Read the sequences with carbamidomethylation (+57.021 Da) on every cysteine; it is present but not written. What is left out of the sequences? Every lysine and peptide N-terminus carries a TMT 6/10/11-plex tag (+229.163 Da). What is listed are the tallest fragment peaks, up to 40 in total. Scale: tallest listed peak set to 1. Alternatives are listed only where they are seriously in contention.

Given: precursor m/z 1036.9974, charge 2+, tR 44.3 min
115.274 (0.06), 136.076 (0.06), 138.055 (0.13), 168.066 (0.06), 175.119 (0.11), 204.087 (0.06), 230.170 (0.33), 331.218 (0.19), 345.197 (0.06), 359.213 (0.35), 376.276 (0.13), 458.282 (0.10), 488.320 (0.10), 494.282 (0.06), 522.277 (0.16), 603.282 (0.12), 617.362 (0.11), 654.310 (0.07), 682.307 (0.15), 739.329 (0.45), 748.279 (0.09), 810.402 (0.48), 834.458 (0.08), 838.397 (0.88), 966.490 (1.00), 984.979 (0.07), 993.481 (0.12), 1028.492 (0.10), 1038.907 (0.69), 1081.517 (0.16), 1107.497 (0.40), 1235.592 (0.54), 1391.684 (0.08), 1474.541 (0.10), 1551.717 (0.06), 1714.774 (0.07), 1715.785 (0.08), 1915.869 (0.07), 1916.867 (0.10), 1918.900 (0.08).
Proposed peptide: EYCGVPGDGYEELIRS
Probability: 99%
Modifications: only the fixed ones
Formula: C87[13C]4H138N21[15N]O31S
Precursor mass error: +3.8 ppm
Intensity explained: 71%
Bond coverage: 9 of 15
Order taken from the database: P6-G7, G9-E11, L13-S16
Fragment ions: y8 966.490 | b5 838.397 | y11 1235.592 | a5 810.402 | b4 739.329 | b8 1107.497 | b1 359.213 | whole tag 230.170 | a1 331.218 | b2 522.277 | y9 1081.517 | b3 682.307 | y5 617.362 | y4 488.320 | y15 iso1 1715.785 | y13 1391.684 | y15 1714.774 | a3 654.310 | a2 494.282 | Y immonium 136.076 | y14 1551.717

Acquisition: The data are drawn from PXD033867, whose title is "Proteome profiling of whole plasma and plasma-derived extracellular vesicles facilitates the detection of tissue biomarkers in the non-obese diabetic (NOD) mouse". Species of origin: Mus musculus. Sample details: strain: NOD; fraction: HiRIEF fraction 02. The protease used was trypsin. Fragmentation by HCD; spectra measured on Q Exactive HF.